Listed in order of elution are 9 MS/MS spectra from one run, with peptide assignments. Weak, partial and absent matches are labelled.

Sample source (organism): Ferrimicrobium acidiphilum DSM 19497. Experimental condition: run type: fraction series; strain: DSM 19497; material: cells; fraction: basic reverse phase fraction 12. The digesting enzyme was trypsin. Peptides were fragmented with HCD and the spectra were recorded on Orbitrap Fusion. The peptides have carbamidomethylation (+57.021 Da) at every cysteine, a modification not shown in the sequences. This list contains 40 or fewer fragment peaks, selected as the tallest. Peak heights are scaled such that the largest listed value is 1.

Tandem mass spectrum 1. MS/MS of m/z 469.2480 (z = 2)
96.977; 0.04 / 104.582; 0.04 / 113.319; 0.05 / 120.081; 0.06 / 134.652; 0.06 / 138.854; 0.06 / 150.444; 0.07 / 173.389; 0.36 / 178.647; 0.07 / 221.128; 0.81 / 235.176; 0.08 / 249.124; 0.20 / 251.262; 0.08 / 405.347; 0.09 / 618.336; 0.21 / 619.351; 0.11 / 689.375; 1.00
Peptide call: TFASWVAR, 90%
Error: -0.3 ppm
Identified fragments: immonium F 120.08; a2 221.13; b2 249.12; y5 618.34; y6 689.38

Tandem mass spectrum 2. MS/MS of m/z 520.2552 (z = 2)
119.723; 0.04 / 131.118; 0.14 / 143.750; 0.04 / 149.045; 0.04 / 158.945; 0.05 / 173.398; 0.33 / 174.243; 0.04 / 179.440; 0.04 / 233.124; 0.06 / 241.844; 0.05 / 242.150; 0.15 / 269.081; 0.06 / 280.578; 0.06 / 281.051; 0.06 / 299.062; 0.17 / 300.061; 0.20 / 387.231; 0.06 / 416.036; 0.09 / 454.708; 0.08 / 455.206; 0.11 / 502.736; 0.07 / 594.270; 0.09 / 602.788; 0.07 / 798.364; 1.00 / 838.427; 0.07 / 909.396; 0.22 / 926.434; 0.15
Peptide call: IQGFCWTK, 90%
Error: +0.2 ppm
Identified fragments: b2 242.15; y7-H2O(2+) 454.71; y7-NH3(2+) 455.21; y4 594.27; y6 798.36; y7-NH3 909.40; y7 926.43

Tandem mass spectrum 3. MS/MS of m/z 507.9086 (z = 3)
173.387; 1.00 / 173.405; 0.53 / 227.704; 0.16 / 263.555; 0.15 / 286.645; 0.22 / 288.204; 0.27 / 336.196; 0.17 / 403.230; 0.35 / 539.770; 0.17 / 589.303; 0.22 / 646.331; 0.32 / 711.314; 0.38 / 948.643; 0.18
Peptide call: EFLHDSFGWDIR, 90%
Error: -0.6 ppm
Identified fragments: y4-NH3(2+) 286.65; y2 288.20; y3 403.23; y4 589.30; y5 646.33; b6-H2O 711.31

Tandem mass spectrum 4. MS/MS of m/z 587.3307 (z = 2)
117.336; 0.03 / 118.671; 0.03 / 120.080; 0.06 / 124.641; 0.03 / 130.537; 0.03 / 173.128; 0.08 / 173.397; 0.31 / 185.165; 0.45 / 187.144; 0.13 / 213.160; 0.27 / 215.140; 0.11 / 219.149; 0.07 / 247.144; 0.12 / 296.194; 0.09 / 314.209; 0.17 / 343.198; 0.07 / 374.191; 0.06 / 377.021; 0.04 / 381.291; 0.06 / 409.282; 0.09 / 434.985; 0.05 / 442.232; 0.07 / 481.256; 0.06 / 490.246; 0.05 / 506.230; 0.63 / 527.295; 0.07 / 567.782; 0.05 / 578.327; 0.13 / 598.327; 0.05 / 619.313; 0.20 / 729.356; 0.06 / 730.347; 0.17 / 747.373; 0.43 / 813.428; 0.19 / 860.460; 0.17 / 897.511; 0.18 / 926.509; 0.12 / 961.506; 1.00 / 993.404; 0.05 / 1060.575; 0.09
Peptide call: IVTIQIPM(+15.99)DK, 99%
Error: -0.6 ppm
Identified fragments: a2 185.17; internal TI-CO 187.14; b2 213.16; internal TI 215.14; b3-H2O 296.19; b3 314.21; internal TIQ 343.20; y6(2+) 374.19; b4-H2O 409.28; y4-CH4SO 442.23; y8(2+) 481.26; y4 506.23; p-H2O(2+) 578.33; y5 619.31; y6-H2O 729.36; y6-NH3 730.35; y6 747.37; y7 860.46; y8-CH4SO 897.51; y8 961.51; y9 1060.58

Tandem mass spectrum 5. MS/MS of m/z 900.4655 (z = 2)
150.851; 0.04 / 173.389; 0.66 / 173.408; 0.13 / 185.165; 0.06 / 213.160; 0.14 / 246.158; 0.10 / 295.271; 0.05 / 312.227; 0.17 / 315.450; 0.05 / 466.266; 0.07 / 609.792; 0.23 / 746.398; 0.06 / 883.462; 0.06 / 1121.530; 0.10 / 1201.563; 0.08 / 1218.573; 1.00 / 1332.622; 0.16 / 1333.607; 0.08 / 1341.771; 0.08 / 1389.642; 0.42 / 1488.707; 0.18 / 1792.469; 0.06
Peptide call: VLVVGNPCNTNCLIAR, 99%
Error: -1.0 ppm
Identified fragments: a2 185.17; b2 213.16; y2 246.16; b3 312.23; y10(2+) 609.79; y6 746.40; y9 1121.53; y10-NH3 1201.56; y10 1218.57; y11 1332.62; y12 1389.64; y13 1488.71

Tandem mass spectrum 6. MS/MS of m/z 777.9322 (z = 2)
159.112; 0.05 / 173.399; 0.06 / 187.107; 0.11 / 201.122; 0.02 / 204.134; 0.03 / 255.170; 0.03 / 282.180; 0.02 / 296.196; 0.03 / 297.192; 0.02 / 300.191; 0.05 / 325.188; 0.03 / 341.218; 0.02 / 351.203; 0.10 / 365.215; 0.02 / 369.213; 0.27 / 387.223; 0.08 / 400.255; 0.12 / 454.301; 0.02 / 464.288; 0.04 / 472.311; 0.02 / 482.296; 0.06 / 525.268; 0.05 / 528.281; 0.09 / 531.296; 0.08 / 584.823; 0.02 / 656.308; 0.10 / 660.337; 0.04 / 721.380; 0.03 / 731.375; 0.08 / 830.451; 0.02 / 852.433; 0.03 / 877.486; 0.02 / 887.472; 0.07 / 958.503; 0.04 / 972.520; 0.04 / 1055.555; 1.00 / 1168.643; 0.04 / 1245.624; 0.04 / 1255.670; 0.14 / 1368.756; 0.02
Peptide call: SVISLPAGVAEMPVGK, 99%
Error: +0.7 ppm
Identified fragments: a2 159.11; b2 187.11; internal IS 201.12; y2 204.13; b3-H2O 282.18; b3 300.19; internal PAGV 325.19; b4-H2O 369.21; b4 387.22; y4 400.26; b5-H2O 482.30; internal PAGVAE 525.27; y11(2+) 528.28; y5 531.30; y12(2+) 584.82; y6 660.34; y7 731.38; y8 830.45; y9 887.47; y10 958.50; y11 1055.56; y12 1168.64; y13 1255.67; y14 1368.76

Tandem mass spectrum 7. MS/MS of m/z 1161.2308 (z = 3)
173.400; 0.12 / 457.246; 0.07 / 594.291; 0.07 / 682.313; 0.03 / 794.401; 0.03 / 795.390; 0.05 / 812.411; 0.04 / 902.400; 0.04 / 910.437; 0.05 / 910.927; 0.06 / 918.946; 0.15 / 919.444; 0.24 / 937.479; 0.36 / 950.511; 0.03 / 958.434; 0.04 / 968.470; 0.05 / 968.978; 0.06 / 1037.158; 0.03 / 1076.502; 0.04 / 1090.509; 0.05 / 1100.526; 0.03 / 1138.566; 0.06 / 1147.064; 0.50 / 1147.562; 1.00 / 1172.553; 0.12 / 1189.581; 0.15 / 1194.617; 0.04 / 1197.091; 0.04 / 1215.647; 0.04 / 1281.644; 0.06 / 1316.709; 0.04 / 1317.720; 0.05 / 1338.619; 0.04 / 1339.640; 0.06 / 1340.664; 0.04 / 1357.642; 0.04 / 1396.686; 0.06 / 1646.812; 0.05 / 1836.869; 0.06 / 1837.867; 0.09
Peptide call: ENDLLNLYDVPPYVPNTQDSGSIPFVDFANK, 90%
Error: -0.6 ppm
Identified fragments: internal VPPY 457.25; y5 594.29; b6-NH3 682.31; b7-H2O 794.40; b7-NH3 795.39; b7 812.41; y17-NH3(2+) 910.44; y17(2+) 918.95; y17(2+) 13C 919.44; y8 937.48; b8-NH3 958.43; y18(2+) 968.47; y18(2+) 13C 968.98; b9 1090.51; y21-NH3(2+) 1138.57; y21(2+) 1147.06; y21(2+) 13C 1147.56; b10-NH3 1172.55; b10 1189.58; y11 1194.62; y12 1281.64; y13 1396.69; y17 1836.87; y17 13C 1837.87

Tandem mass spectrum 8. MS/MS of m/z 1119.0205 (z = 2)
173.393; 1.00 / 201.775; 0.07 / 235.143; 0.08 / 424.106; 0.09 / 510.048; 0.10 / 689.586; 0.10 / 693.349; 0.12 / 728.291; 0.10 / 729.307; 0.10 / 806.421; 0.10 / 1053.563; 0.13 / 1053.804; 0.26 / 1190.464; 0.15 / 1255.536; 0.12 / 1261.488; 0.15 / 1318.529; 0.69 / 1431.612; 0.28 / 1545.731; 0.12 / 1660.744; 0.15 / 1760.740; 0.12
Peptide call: YVTLTDILGAEDAFGDM(+15.99)DFK, 90%
Error: +0.8 ppm
Identified fragments: a2 235.14; b6 693.35; y6 728.29; b7 806.42; y10 1190.46; y11 1261.49; y12 1318.53; y13 1431.61; y16 1760.74

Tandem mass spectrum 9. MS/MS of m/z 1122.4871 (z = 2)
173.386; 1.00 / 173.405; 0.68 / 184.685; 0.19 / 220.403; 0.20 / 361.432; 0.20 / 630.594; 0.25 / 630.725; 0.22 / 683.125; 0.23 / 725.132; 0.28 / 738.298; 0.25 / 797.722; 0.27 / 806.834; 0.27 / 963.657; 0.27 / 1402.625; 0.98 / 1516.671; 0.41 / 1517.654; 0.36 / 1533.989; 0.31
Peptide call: ADSDEPINPFQFMMDDIMK, 60% / something else, 40%
Identified fragments: y11 1402.63; y12 1516.67